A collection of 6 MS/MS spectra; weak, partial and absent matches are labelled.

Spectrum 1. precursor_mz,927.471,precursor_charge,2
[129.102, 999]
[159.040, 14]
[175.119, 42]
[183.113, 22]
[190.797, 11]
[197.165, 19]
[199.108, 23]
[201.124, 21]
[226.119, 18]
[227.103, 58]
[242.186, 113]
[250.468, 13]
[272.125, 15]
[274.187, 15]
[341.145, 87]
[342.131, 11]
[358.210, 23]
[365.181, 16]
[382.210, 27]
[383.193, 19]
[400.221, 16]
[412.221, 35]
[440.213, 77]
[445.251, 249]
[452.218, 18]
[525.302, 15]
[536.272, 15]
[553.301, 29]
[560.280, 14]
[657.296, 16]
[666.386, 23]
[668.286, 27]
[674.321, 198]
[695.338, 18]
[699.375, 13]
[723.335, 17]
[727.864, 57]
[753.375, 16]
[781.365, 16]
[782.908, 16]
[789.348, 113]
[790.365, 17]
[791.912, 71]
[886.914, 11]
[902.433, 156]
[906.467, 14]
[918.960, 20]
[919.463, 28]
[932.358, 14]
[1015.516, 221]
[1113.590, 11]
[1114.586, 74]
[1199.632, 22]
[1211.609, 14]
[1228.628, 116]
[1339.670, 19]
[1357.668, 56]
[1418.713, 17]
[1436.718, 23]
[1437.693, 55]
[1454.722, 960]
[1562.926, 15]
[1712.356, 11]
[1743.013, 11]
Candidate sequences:
1) [Carbamyl]-DLKPENVLLDNDGNVR, probability 99%
Modified residues: carbamylation on the N-terminus
Cleavages seen: 14 of 15
Protein's organism: Homo sapiens
Explained peaks:
ion	m/z
y13	1454.722
y4	445.251
y9	1015.516
y6	674.321
y8	902.433
y11	1228.628
y7	789.348
int. LK	242.186
int. PEN	341.145
int. PENV	440.213
y10	1114.586
y14++	791.912
int. PE	227.103
y13++	727.864
y12	1357.668
y13-NH3	1437.693
y1	175.119
int. PENVL	553.301
precursor-NH3++ 13C	919.463
b3-H2O	382.210
y13-H2O	1436.718
int. PENVLL	666.386
int. PE-CO	199.108
precursor-NH3++	918.960
b3-NH3	383.193
y12-H2O	1339.670
b6-NH3	723.335
y14-H2O++	782.908
b3	400.221
y6-NH3	657.296
b2	272.125
y2	274.187
b1	159.040
y5	560.280
y11-NH3	1211.609

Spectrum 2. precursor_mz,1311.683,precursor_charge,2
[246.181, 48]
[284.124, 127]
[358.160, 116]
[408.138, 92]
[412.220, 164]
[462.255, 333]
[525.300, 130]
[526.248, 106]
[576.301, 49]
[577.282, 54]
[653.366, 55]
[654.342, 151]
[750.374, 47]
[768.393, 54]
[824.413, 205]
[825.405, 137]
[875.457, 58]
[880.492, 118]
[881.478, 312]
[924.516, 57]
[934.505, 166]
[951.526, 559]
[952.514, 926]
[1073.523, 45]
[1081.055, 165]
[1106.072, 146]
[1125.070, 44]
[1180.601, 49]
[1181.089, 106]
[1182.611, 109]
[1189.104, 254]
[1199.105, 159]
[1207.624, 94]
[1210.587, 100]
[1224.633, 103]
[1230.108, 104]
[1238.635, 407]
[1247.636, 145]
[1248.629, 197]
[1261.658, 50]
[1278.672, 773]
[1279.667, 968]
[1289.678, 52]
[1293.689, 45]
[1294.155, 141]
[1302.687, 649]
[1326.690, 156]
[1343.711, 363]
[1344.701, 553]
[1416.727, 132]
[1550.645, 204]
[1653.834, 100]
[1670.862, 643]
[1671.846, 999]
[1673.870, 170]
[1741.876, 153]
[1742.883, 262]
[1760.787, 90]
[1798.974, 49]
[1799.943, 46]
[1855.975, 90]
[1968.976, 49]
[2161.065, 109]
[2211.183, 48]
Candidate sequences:
1) KPADLQNLAPGTHPPFITFN[Deamidated]SEVK, probability 45%
2) KPADLQN[Deamidated]LAPGTHPPFITFNSEVK, probability 30%
3) KPADLQ[Deamidated]NLAPGTHPPFITFNSEVK, probability 20%
Localization is not certain.
Protein's organism: Homo sapiens
Explained peaks for the leading candidate:
ion	m/z
y15	1671.846
y11	1279.667
precursor-H2O++	1302.687
b9	951.526
b23++	1238.635
b13	1343.711
y4	462.255
y16	1742.883
b22++	1189.104
b9-NH3	934.505
b20++	1081.055
b4	412.220
y22++	1199.105
b13-NH3	1326.690
y20++	1106.072
y23++	1247.636
y7	825.405
y12	1416.727
b5	525.300
int. PAD	284.124
b8	880.492
y10	1182.611
b20	2161.065
b23-NH3++	1230.108
y15-H2O	1653.834
y17	1855.975
b6	653.366
y5	577.282
y11-H2O	1261.658
b22-NH3++	1180.601
y2	246.181
y20	2211.183
b7-NH3	750.374

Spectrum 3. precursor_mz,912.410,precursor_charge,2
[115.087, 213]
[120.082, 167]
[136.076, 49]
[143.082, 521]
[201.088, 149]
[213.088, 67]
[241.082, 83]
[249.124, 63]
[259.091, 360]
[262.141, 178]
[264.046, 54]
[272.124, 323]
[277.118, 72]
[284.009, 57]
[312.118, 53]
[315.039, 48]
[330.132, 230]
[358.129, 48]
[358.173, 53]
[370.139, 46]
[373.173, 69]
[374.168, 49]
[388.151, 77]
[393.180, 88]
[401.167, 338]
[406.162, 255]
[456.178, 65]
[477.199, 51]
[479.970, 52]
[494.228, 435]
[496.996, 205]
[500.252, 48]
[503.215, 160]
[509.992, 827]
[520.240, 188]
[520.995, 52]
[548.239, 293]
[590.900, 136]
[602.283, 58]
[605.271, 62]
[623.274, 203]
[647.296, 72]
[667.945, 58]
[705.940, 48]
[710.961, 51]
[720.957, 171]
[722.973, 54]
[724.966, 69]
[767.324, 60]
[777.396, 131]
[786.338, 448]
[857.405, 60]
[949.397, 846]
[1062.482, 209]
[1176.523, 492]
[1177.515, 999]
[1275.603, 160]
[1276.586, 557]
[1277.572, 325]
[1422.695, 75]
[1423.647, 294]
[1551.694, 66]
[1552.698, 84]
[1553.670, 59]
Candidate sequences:
1) AAEEFVN[Deamidated]IYYETMDK, probability 98%
Modified residues: deamidation on N7
Cleavages seen: 12 of 14
Protein's organism: Homo sapiens
Explained peaks:
ion	m/z
y9	1177.515
y7	949.397
y10	1276.586
b2	143.082
y6	786.338
y4	494.228
int. EE	259.091
b4	401.167
b3	272.124
y11	1423.647
b5	548.239
int. EEF	406.162
int. AEE	330.132
a2	115.087
y8	1062.482
y5	623.274
a5	520.240
y2	262.141
imm F	120.082
int. AE	201.088
y3	393.180
y12	1552.698
int. EE-H2O	241.082
int. EEF-H2O	388.151
b6	647.296
int. EF	277.118
a4	373.173
int. YYE	456.178
int. EF-CO	249.124
b8-H2O	857.405
int. AEE-H2O	312.118
y4-NH3	477.199
imm Y	136.076

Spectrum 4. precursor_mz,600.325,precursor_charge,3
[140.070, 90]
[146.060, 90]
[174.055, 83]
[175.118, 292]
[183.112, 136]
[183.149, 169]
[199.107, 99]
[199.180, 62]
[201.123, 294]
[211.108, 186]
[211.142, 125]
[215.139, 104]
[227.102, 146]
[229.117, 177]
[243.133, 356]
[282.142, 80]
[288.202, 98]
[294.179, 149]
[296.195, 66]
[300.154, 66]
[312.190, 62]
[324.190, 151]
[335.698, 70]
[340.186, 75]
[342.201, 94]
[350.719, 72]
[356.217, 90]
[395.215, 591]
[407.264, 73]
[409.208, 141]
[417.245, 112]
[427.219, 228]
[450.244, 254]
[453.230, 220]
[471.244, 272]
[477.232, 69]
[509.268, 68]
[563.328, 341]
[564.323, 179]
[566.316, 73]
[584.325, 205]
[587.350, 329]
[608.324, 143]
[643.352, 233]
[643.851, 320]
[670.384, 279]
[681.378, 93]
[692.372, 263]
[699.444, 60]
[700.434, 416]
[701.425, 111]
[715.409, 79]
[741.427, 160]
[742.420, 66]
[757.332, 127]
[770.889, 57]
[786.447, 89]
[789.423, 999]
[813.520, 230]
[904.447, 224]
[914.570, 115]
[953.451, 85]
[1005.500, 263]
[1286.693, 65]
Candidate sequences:
1) EVIELPLTN[Deamidated]PELFQR, probability 99%
Modified residues: deamidation on N9
Cleavages seen: 12 of 14
Protein's organism: Homo sapiens
Explained peaks:
ion	m/z
y6	789.423
y6++	395.215
int. IE	243.133
y4	563.328
a2	201.123
y1	175.118
b4	471.244
y5	692.372
y8	1005.500
y3	450.244
int. PLTN[Deamidated]	427.219
y7	904.447
b4-H2O	453.230
b5	584.325
b2-H2O	211.108
b2	229.117
int. LP-CO	183.149
b3-H2O	324.190
int. PLT-H2O	294.179
int. PE	227.102
y10++	608.324
int. LP	211.142
int. LT	215.139
int. PE-CO	199.107
b3	342.201
b6	681.378
int. IEL	356.217
int. ELP	340.186
b5-H2O	566.316
int. PLT	312.190

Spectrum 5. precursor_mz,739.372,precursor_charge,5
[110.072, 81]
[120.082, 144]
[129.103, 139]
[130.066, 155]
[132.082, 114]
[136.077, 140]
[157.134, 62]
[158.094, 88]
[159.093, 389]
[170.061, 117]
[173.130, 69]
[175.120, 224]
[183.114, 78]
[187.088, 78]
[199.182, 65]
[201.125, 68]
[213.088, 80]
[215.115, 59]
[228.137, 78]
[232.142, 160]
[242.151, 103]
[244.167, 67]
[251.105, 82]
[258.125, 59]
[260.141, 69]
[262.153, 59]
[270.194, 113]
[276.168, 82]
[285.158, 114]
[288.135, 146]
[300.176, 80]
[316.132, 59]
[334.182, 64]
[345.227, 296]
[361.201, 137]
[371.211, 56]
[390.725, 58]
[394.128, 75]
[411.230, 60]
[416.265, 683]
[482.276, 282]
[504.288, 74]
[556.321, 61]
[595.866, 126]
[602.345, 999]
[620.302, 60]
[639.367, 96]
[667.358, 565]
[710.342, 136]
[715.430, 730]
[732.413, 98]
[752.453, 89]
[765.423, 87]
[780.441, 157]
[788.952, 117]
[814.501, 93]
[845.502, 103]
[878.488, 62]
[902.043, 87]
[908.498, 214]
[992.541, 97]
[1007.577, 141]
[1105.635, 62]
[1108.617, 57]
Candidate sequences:
1) RLPDGQLQVTWEDSTTGKEDTGTFDTVLWAIGR, probability 90%
Modified residues: none
Cleavages seen: 14 of 32
Protein's organism: Homo sapiens
Explained peaks:
ion	m/z
y5	602.345
y6	715.430
y4	416.265
b6	667.358
imm W	159.093
y3	345.227
b4	482.276
y1	175.120
b8	908.498
y2	232.142
b7	780.441
int. TW	288.135
imm F	120.082
b9	1007.577
b2	270.194
int. QL	242.151
y7	814.501
y1-NH3	158.094
int. PD	213.088
int. QV	228.137
int. VT-H2O	183.114
b9++	504.288
int. VT-CO	173.130
int. TW-CO	260.141
int. VT	201.125
b6++	334.182
y2-NH3	215.115
int. WE	316.132
int. WA	258.125
b7++	390.725
b10	1108.617
int. LWA	371.211

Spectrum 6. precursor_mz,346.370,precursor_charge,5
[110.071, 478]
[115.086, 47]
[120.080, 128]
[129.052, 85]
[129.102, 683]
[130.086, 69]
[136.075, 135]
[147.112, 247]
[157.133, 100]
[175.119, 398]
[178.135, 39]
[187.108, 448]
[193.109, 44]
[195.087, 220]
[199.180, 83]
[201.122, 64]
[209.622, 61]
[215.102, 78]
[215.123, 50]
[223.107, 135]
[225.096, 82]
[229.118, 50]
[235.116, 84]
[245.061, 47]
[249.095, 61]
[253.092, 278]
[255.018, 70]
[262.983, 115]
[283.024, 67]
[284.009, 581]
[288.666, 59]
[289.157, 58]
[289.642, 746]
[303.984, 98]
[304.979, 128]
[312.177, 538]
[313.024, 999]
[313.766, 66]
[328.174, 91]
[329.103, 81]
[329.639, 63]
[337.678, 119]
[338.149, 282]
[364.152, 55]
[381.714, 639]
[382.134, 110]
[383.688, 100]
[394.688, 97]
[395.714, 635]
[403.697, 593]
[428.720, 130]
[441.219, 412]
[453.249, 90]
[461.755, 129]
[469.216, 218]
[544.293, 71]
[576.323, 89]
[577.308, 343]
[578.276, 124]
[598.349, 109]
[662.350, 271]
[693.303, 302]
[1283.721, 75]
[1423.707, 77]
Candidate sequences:
1) DVKPHN[Deamidated]VMIDHEHR, probability 65%
2) DVKPHNVMIDHEHR selected as M+1, probability 30%
The extra dalton could be deamidation or an isotope peak.
Explained peaks for the leading candidate:
ion	m/z
y4++	289.642
y6++	403.697
y2	312.177
imm H	110.071
a2	187.108
y3	441.219
y1	175.119
b5	577.308
y5	693.303
y5-H2O++	338.149
y7++	469.216
y4	578.276
int. DHE	382.134
y6-H2O++	394.688
b2	215.102
b5++	289.157
b5+++	193.109

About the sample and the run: The sample derives from Homo sapiens. Enzymatic digestion was performed using trypsin. Peptides were fragmented with HCD.